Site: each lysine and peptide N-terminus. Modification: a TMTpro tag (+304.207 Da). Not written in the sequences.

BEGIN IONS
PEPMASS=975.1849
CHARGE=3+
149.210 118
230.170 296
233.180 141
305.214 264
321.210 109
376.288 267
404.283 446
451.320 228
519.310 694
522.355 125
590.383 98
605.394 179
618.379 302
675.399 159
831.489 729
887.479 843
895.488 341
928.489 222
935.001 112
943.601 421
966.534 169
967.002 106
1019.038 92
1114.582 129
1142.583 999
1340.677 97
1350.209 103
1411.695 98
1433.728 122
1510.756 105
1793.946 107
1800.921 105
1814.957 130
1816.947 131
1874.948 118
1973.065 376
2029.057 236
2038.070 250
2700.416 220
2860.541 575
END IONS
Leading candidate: VDVGPDPSLVYRPDVDPEM[Oxidation]AK
Probability: 0.90
Not ruled out: none
Elemental formula: C117[13C]14H209N27[15N]4O41S
Calculated mass: 2922.5294 Da
Mass error: +1.2 ppm
Intensity explained: 53%
Protein's organism: Mus musculus
Ions assigned:
451.320  y1
522.355  y2
895.488  y5
1019.038  y15^2
404.283  b1
519.310  b2
618.379  b3
675.399  b4
887.479  b6
1814.957  b14
2029.057  b16
605.394  y3-CH4SO
831.489  y5-CH4SO
1973.065  y15-CH4SO
376.288  a1
590.383  a3
305.214  cleaved tag

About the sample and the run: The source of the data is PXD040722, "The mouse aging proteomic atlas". Biological source: Mus musculus. Conditions of this sample: strain: C57BL/6J; genotype: wild type; mixed in run: ages 6, 15, 24 and 30 months. The peptides result from digestion with trypsin. Mass spectrometer used: Orbitrap Fusion Lumos.